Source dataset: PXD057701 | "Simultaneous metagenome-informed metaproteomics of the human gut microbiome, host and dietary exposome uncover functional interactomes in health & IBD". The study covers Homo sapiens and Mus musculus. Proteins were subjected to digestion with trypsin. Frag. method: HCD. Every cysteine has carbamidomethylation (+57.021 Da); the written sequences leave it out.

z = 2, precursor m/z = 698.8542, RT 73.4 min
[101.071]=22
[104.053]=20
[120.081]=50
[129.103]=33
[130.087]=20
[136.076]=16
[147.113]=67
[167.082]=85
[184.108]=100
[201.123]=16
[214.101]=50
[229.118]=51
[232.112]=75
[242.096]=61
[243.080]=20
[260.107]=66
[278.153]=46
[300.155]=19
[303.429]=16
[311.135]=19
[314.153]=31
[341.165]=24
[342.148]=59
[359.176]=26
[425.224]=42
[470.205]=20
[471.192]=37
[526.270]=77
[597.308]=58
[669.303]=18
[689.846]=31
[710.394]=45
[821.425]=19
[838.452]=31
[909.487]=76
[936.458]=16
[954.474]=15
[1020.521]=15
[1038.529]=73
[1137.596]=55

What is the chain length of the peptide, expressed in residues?
It has 12 residues.

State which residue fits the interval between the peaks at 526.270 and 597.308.
A difference of 71.038 is observed; it matches alanine (A), residue mass 71.037.

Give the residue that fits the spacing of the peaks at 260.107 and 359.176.
Observed 99.069, residue mass 99.068, matched to valine (V).

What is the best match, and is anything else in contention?
QMVEAQLATFMK
Probability correct: 0.99

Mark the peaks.
147.113  y1
278.153  y2
425.224  y3
526.270  y4
597.308  y5
710.394  y6
838.452  y7
909.487  y8
1038.529  y9
1137.596  y10
260.107  b2
359.176  b3
129.103  y1-H2O
130.087  y1-NH3
821.425  y7-NH3
1020.521  y9-H2O
242.096  b2-H2O
243.080  b2-NH3
341.165  b3-H2O
342.148  b3-NH3
470.205  b4-H2O
471.192  b4-NH3
669.303  b6-H2O
954.474  b9-H2O
101.071  a1
232.112  a2
689.846  precursor-H2O 2+
201.123  int. VE-CO
229.118  int. VE
300.155  int. VEA
104.053  Imm-M
120.081  Imm-F

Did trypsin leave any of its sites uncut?
None present.